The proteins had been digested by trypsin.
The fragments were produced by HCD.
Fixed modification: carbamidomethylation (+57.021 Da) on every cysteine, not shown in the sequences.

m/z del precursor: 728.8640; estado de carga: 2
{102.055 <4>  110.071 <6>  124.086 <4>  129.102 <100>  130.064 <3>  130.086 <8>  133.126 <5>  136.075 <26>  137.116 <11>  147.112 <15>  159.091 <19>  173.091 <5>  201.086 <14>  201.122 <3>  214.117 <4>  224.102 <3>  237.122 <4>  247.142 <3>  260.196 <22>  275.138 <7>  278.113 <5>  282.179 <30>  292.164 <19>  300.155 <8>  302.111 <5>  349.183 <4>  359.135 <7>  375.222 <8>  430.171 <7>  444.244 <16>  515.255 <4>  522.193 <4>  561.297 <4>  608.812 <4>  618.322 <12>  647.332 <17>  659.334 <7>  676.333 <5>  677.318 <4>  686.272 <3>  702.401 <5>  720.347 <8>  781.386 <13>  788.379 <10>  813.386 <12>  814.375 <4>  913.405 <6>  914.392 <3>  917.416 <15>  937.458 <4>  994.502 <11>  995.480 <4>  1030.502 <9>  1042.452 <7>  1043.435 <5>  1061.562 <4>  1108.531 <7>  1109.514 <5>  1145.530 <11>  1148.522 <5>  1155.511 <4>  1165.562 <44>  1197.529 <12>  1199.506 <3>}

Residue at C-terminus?
It is lysine (K).

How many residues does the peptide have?
13 amino acid residues.

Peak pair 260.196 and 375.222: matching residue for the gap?
Taking the difference yields 115.026, in agreement with aspartate (D), residue mass 115.027.

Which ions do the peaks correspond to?
147.11 = y1 | 260.20 = y2 | 375.22 = y3 | 561.30 = y4 | 618.32 = y5 | 781.39 = y6 | 994.50 = y9 | 1108.53 = y10 | 1165.56 = y11 | 647.33 = y12^2+ | 292.16 = b2 | 349.18 = b3 | 676.33 = b7 | 1197.53 = b11 | 129.10 = y1-H2O | 130.09 = y1-NH3 | 1148.52 = y11-NH3 | 275.14 = b2-NH3 | 720.35 = precursor-NH3^2+ | 214.12 = int(GGV) | 302.11 = int(WD) | 359.14 = int(GWD) | 522.19 = int(YGWD) | 136.08 = imm Y | 159.09 = imm W

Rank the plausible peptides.
YKGNGGVYGWDLK
Posterior probability: 0.99

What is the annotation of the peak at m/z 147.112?
The peak at m/z 147.112 is y1: the last residue (K), charge 1+.